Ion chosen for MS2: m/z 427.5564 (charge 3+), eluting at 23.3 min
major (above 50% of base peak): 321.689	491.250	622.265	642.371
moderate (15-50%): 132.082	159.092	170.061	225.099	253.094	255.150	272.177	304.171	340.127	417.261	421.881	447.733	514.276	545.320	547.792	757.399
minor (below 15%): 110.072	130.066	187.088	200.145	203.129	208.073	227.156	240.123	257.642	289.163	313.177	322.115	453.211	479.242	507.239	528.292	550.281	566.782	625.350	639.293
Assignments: y3 +NRK (417.261), y4 +Q (545.320), y5 +P (642.371), y5 2+ (321.689), y6 +D (757.399), y7 2+ +H (447.733), y8 2+ +S (491.250), y9 2+ +I (547.792), b5 (639.293), y4-NH3 (528.292), y5-NH3 (625.350), y5-NH3 2+ (313.177), a2 (272.177), p-NH3 3+ (421.881), SH internal (225.099), HD internal (253.094), SHD-H2O internal (322.115), SHD internal (340.127), ISHD internal (453.211), H immonium (110.072), W immonium (159.092)
Candidates, best first:
1. WISHDPQNRK | very high, 99%
Mods: none; Elemental formula: C56H85N19O16; Share of listed intensity explained: 66%; Protein match: Kelch-like protein 10 (KLHL10, Q6JEL2); Residues: 210-219; Species: Homo sapiens; Precursor neutral mass: 1279.647 Da; Order not shown by the fragments: N8-K10

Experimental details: organism=Homo sapiens. Enzyme: trypsin. The spectra were recorded with HCD fragmentation.